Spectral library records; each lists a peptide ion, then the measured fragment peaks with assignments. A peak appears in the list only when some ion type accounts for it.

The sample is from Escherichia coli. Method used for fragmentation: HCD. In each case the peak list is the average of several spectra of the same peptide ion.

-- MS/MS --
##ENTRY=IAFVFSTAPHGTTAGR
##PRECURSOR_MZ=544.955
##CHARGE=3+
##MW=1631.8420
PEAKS
> 120.081 (100.0) (immonium F)
> 145.097 (4.3) (int TA-28)
> 155.082 (8.0) (int TA-18)
> 157.109 (2.9) (y1-18)
> 157.134 (41.6) (a2)
> 158.093 (12.7) (y1-17)
> 159.077 (4.8) (int GT)
> 171.077 (8.3) (int ST-18)
> 173.092 (7.3) (int TA)
> 175.119 (56.3) (y1)
> 185.129 (38.4) (b2)
> 189.087 (5.1) (int ST)
> 191.118 (7.7) (int AF-28)
> 219.113 (13.3) (int AF)
> 318.181 (6.7) (int AFV)
> 332.196 (13.4) (b3)
> 350.181 (15.3) (y7(2+))
> 389.702 (11.7) (y8-18(2+))
> 398.707 (23.7) (y8(2+))
> 505.274 (3.5) (y5)
> 528.268 (17.5) (y11(2+))
> 562.295 (22.6) (y6)
> 592.793 (3.6) (y12-18(2+))
> 601.799 (23.6) (y12(2+))
> 699.351 (10.9) (y7)
> 796.406 (64.0) (y8)
> 867.442 (12.0) (y9)
> 968.494 (7.2) (y10)
> 1055.520 (15.7) (y11)
Confidence in the match: secure, 99%